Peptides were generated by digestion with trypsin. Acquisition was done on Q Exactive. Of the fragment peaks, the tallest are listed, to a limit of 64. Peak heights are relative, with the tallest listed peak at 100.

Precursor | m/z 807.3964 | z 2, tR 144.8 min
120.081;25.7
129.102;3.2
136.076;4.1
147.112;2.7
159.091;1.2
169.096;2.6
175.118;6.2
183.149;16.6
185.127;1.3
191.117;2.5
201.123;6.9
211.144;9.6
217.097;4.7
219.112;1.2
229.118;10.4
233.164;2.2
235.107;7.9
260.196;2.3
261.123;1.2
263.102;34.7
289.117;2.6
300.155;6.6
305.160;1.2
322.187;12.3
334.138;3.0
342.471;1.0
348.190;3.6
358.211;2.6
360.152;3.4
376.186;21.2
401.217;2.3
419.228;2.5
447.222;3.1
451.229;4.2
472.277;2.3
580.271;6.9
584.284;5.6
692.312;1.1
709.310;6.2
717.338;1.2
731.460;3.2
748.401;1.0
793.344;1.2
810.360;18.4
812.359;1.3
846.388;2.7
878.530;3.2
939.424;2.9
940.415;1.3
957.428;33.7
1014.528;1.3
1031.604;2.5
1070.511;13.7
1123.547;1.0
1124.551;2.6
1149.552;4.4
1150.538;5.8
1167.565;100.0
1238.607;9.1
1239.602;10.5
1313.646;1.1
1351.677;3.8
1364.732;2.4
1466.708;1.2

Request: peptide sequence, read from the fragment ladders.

The precursor is at m/z 807.3964, its charge is 2+, and its neutral mass is 1612.778 Da.

y series from the C-terminal end, starting value H2O + H+ (19.018):
y1 175.118: +156.100 = R
y2 322.187: +147.069 = F
y3 451.229: +129.042 = E
y4 580.271: +129.042 = E
y5 709.310: +129.039 = E
y6 810.360: +101.050 = T
y7 957.428: +147.068 = F
y8 1070.511: +113.083 = L/I
y9 1167.565: +97.054 = P
y10 1238.607: +71.042 = A
y11 1351.677: +113.070 = L/I
y12 1466.708: +115.031 = D
Gap from the last y ion to MH+: 147.08 = F

b series, read from the N-terminus, starting from a proton (1.007):
b2 263.102: +262.095 = a gap consistent with D + F, or M + M
b3 376.186: +113.084 = L/I
b4 447.222: +71.036 = A

Record: peptide FDLAPLFTEEEFR, matched; mass 1612.777 Da, calculated. The ladders do not distinguish L from I.

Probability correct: 0.99
Explained peaks:
- 120.08: imm(F)
- 169.10: int(AP)
- 175.12: y1
- 183.15: int(PL-CO)
- 185.13: int(LA)
- 201.12: int(DL-CO)
- 211.14: int(PL)
- 229.12: int(DL)
- 235.11: a2
- 263.10: b2
- 300.16: int(DLA)
- 305.16: y2-NH3
- 322.19: y2
- 348.19: a3
- 358.21: int(PLF)
- 376.19: b3
- 419.23: a4
- 447.22: b4
- 451.23: y3
- 580.27: y4
- 584.28: y9^2
- 709.31: y5
- 810.36: y6
- 939.42: y7-H2O
- 957.43: y7
- 1070.51: y8
- 1149.55: y9-H2O
- 1150.54: y9-NH3
- 1167.57: y9
- 1238.61: y10
- 1239.60: y10 13C
- 1351.68: y11
- 1466.71: y12